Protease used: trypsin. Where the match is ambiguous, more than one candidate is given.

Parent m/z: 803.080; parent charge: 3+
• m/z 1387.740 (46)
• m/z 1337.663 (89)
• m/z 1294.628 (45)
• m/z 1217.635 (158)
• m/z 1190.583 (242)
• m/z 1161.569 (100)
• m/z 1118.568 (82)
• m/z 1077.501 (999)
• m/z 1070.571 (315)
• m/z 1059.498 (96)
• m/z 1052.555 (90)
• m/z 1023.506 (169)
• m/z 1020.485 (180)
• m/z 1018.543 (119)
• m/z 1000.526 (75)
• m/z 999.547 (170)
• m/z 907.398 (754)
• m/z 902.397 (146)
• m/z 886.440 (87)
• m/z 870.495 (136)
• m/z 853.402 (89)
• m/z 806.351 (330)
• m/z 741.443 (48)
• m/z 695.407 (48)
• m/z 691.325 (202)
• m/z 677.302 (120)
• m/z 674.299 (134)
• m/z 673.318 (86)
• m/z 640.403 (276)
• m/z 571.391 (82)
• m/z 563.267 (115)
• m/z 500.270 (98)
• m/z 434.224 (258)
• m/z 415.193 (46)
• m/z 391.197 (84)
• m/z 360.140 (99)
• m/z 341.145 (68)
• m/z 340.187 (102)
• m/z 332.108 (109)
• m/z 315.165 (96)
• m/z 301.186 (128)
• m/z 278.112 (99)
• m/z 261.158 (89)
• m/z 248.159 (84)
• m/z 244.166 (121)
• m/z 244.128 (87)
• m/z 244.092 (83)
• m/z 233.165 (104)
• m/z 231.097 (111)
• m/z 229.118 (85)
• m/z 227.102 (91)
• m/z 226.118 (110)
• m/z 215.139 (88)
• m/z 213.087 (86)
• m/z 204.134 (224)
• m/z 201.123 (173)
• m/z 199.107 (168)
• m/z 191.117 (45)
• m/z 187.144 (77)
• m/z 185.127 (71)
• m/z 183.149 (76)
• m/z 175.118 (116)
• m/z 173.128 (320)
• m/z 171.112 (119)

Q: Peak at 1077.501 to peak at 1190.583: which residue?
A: gap=113.082; residue=leucine or isoleucine (L/I); residue mass=113.084

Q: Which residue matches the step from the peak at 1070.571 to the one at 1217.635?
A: Gap of 147.064 observed, consistent with residue mass 147.068 for phenylalanine (F).

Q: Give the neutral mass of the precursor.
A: 2406.218 Da, i.e. (m/z − 1.00728) × 3.

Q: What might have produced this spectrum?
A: ALKDLVTEEAFLGITDQETEGK
Assignment confidence: 0.99

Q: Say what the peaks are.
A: internal-LG at 171.112, internal-VT-CO at 173.128, b2 at 185.127, internal-IT-CO at 187.144, internal-VT at 201.123, y2 at 204.134, internal-TE-H2O at 213.087, internal-IT at 215.139, internal-DL at 229.118, internal-TE at 231.097, internal-FL-CO at 233.165, internal-DQ at 244.092, internal-KD at 244.128, internal-FL at 261.158, y3-H2O at 315.165, internal-TEE at 360.140, y4 at 434.224, b9++ at 500.270, y5 at 563.267, b6 at 640.403, y6-H2O at 673.318, y6-NH3 at 674.299, y6 at 691.325, b7 at 741.443, y7 at 806.351, b8 at 870.495, y8 at 907.398, b9 at 999.547, y9 at 1020.485, b10-H2O at 1052.555, y10-H2O at 1059.498, b10 at 1070.571, y10 at 1077.501, y11 at 1190.583, b11 at 1217.635, y12 at 1337.663, b13 at 1387.740

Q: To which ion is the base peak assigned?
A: m/z 1077.501 represents y10, namely the last 10 residues (GITDQETEGK), charge 1+.

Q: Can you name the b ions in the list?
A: b2, b6, b7, b8, b9, b10, b11 and b13.